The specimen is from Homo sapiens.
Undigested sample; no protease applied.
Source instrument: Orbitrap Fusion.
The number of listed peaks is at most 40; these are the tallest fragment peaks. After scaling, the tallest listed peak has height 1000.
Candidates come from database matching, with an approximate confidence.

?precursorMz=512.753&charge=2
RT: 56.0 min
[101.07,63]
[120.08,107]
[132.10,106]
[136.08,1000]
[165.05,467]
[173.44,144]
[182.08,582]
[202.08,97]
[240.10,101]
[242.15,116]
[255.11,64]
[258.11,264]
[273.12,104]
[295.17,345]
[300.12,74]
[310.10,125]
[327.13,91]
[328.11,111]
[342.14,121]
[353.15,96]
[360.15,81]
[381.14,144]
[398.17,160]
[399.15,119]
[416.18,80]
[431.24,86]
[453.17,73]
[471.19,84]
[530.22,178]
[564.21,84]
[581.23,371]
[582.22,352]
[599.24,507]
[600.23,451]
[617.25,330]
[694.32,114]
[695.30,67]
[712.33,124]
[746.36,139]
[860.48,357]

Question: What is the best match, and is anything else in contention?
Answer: QESANSILY
Estimated confidence: 99%

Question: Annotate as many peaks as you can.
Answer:
| m/z | ion |
|---|---|
| 101.07 | a1 |
| 136.08 | imm(Y) |
| 182.08 | y1 |
| 202.08 | NS internal |
| 240.10 | b2-H2O |
| 255.11 | SAN-H2O internal |
| 258.11 | b2 |
| 273.12 | SAN internal |
| 295.17 | y2 |
| 327.13 | b3-H2O |
| 328.11 | b3-NH3 |
| 360.15 | SANS internal |
| 398.17 | b4-H2O |
| 399.15 | b4-NH3 |
| 416.18 | b4 |
| 530.22 | b5 |
| 599.24 | b6-H2O |
| 600.23 | b6-NH3 |
| 617.25 | b6 |
| 712.33 | b7-H2O |

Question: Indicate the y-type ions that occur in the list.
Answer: y1 and y2.

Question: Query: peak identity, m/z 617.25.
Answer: The ion at m/z 617.25 is b6, corresponding to the first 6 residues (QESANS), charge 1+.

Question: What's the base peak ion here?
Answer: The peak at m/z 136.08 belongs to imm(Y), i.e. the immonium ion of tyrosine.